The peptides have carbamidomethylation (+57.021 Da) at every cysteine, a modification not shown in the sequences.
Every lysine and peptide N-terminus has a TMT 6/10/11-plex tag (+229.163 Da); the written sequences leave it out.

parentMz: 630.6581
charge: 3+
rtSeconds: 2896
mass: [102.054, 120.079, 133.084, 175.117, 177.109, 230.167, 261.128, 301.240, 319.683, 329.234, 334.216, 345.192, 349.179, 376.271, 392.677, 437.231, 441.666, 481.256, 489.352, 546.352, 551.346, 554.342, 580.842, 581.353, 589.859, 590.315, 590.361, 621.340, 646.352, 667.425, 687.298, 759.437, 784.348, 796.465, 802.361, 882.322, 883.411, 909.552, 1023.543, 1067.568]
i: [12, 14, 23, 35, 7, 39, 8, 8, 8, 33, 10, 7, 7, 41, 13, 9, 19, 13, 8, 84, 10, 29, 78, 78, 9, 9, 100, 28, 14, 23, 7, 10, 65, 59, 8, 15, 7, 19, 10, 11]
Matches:
  VPQLEIVPNS[Phospho]AEER (0.99)
Mods: phosphorylation on S10 | Formula: C76[13C]4H134N20[15N]O29P | Precursor mass error: +1.4 ppm | Intensity explained: 39% | Bond coverage: 7 of 13 | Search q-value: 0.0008 | From protein: Alpha-S1-casein (CSN1S1, P02662) | Location: 121-134 | Taxon: Bos taurus | Observed mass: 1888.952 Da
Fragment matches: 102.054 [imm E] | 175.117 [y1] | 230.167 [intact tag] | 301.240 [a1] | 329.234 [b1] | 392.677 [y7-H3PO4++] | 441.666 [y7++] | 554.342 [b3] | 667.425 [b4] | 687.298 [y6-H3PO4] | 784.348 [y7-H3PO4] | 796.465 [b5] | 882.322 [y7] | 883.411 [y8-H3PO4] | 909.552 [b6]

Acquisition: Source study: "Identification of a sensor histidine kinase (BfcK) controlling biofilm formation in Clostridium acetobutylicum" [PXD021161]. The sample was taken from Clostridium acetobutylicum. Cells ground in liquid nitrogen, lysed in urea, trypsin digested, TMT labelled, high-pH reverse-phase fractionation, IMAC phosphopeptide enrichment, LC-MS/MS on Q Exactive. Recorded for this sample: medium: P2 fermentation medium. The protease used was trypsin. Tandem mass spectra were obtained on Q Exactive by means of HCD fragmentation.